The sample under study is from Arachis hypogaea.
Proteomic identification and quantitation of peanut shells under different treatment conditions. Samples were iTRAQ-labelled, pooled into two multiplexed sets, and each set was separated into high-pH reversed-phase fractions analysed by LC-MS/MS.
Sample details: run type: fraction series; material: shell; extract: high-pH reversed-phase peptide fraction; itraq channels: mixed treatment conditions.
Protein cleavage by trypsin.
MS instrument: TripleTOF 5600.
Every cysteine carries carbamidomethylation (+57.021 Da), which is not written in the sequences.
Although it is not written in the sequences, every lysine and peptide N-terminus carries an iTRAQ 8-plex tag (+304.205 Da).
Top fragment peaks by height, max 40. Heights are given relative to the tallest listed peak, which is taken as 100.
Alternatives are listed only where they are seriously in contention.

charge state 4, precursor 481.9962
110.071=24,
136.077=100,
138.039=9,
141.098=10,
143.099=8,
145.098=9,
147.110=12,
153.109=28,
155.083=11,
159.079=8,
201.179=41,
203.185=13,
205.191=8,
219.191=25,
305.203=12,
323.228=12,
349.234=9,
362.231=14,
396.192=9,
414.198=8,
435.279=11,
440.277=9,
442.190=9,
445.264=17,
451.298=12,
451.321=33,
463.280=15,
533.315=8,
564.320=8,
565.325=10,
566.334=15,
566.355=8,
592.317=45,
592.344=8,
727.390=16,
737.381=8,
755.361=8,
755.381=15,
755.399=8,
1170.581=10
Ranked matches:
1. GTEYPGTGEYDK	confident, 99%
Elemental formula: C71[13C]14H129N19[15N]2O29
Mass error: -6.1 ppm
Bonds covered: 6 of 11
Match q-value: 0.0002
Neutral mass: 1923.956 Da
Order not shown by the fragments: P5-Y10
Fragment assignments:
136.077: immonium Y
362.231: b1
435.279: a2
442.190: internal-PGTGE
445.264: b2-H2O
451.321: y1
463.280: b2
564.320: a3
566.334: y2
592.317: b3
727.390: a4
737.381: b4-H2O
755.381: b4
1170.581: y8